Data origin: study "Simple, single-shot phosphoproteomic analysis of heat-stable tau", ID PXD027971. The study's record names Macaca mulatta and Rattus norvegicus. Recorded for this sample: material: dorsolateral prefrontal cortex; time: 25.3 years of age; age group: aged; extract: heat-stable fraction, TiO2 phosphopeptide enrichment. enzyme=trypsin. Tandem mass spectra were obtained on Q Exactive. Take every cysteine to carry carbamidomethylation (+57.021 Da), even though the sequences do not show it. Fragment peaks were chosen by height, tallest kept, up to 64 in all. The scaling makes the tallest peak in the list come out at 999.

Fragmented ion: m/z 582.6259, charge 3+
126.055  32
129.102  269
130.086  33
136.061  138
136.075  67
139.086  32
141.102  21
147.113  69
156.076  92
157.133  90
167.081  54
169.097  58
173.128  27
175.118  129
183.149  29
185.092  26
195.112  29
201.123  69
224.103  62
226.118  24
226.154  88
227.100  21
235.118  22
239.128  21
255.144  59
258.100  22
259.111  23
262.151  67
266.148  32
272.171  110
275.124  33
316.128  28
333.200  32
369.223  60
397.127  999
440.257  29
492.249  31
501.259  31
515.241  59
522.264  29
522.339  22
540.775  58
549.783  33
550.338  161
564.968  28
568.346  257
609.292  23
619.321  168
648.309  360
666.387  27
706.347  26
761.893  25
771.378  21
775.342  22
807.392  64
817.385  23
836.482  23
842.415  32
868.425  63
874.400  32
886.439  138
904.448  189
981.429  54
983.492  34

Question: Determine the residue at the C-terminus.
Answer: Arginine, R.

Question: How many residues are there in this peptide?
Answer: Length: 16 residues.

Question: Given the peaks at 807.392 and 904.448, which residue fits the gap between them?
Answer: The two peaks differ by 97.056; this matches proline (P), residue mass 97.053.

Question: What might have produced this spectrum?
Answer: KPS[Phospho]VGVPPPTSPSYPR 98%

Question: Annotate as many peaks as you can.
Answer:
  136.075 Y immonium
  175.118 y1
  226.154 b2
  255.144 y2-NH3
  272.171 y2
  275.124 b5²⁺
  492.249 y9-H2O²⁺
  501.259 y9²⁺
  522.264 y4
  540.775 y10-H2O²⁺
  549.783 y10²⁺
  550.338 b6-H3PO4
  619.321 y5
  648.309 b6
  706.347 y6
  807.392 y7
  842.415 b8
  886.439 y8-H2O
  904.448 y8
  983.492 y9-H2O